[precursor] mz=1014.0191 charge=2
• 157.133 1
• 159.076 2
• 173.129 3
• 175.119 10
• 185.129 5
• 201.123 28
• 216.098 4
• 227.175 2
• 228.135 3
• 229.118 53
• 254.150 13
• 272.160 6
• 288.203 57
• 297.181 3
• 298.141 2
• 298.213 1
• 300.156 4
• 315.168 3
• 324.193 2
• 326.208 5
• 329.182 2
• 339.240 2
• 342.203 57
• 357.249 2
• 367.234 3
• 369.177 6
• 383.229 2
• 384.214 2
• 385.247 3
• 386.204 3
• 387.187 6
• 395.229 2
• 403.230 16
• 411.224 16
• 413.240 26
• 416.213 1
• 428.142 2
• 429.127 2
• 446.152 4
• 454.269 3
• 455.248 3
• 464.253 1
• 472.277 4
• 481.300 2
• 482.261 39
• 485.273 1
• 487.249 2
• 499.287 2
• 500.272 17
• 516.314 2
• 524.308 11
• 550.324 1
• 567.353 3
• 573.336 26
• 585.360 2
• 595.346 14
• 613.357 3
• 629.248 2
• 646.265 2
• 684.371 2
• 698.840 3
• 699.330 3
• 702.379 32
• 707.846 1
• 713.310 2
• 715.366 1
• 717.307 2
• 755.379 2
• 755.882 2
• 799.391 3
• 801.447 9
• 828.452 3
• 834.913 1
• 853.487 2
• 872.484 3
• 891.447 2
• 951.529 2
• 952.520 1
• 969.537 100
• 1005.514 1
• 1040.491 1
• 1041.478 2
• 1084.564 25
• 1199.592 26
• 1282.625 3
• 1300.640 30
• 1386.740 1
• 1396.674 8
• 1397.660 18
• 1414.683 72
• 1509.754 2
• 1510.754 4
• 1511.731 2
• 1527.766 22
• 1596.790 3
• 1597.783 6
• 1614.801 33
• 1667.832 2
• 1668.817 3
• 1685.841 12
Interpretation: DILASINTDDPAVEGIDIR
Chance of being right: 99%
Next best: none in contention
Mods: none
Chemical formula: C86H143N23O33
Calculated mass: 2026.0219 Da
Matched intensity: 90%
Bonds covered: 17 of 18
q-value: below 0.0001
Protein match: Adenosine deaminase (add, Q7N4H5)
Protein positions: 270-288
Taxon: Photorhabdus laumondii
Residues whose order the peaks leave open: D1-I2
Matched peaks:
y1 +R 175.12
y2 +I 288.20
y3 +D 403.23
y4 +I 516.31
y5 +G 573.34
y6 +E 702.38
y7 +V 801.45
y8 +A 872.48
y9 +P 969.54
y9++ 485.27
y10 +D 1084.56
y11 +D 1199.59
y12 +T 1300.64
y13 +N 1414.68
y13++ 707.85
y14 +I 1527.77
y15 +S 1614.80
y16 +A 1685.84
b2 +DI 229.12
b3 +L 342.20
b4 +A 413.24
b5 +S 500.27
b6 +I 613.36
b8 +NT 828.45
b15 1511.73
y3-NH3 386.20
y4-NH3 499.29
y6-H2O 684.37
y9-H2O 951.53
y12-H2O 1282.63
y13-H2O 1396.67
y13-NH3 1397.66
y13-H2O++ 698.84
y13-NH3++ 699.33
y14-H2O 1509.75
y14-H2O++ 755.38
y15-H2O 1596.79
y15-NH3 1597.78
y15-NH3++ 799.39
y16-H2O 1667.83
y16-NH3 1668.82
y16-NH3++ 834.91
y17-NH3++ 891.45
b3-H2O 324.19
b4-H2O 395.23
b5-H2O 482.26
b6-H2O 595.35
b10-H2O 1040.49
b10-NH3 1041.48
a2 201.12
a4 385.25
a5 472.28
a6 585.36
p-NH3++ 1005.51
internal-LA-CO 157.13
internal-AS 159.08
internal-LA 185.13
internal-NT 216.10
internal-IL 227.18
internal-IN 228.14
internal-LAS-H2O 254.15
internal-LAS 272.16
internal-ILA 298.21
internal-AVE 300.16
internal-SIN 315.17
internal-INT 329.18
internal-SINT 416.21
internal-NTDD 446.15
y14-H2O++ isotope 755.88
y9-H2O isotope 952.52

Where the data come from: The sample material stems from Photorhabdus laumondii. Protease for the digest: trypsin. Instrument used: Q Exactive.